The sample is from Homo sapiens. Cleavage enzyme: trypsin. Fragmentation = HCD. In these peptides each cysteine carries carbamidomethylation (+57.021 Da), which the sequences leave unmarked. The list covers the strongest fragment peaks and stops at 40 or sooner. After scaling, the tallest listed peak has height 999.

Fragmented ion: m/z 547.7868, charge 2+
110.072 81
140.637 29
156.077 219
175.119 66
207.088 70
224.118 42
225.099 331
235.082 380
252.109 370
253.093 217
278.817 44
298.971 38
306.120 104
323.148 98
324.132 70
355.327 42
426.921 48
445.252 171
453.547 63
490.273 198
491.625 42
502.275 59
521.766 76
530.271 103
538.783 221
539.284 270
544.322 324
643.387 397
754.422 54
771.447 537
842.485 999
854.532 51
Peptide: N[Deamidated]HAQVVAQAR
Certainty: 0.95
Modified residues: deamidation on N1; Formula: C45H75N17O15; Monoisotopic mass: 1093.5629 Da; Intensity explained: 76%; Backbone bonds with an ion: 7 of 9; Source protein: Phosphoglycerate kinase 2 (PGK2, P07205); Protein positions: 323-332; Species: Homo sapiens; Observed mass: 1093.559 Da; Residues whose order the peaks leave open: A7-A9
Fragment ions:
842.49  y8+
771.45  y7+
643.39  y6+
235.08  b2-H2O+
225.10  a2+
544.32  y5+
539.28  precursor-H2O++ isotope
538.78  precursor-H2O++
253.09  b2+
490.27  y9++
445.25  y4+
306.12  b3-H2O+
110.07  H immonium
324.13  b3+
175.12  y1+
754.42  y7-NH3+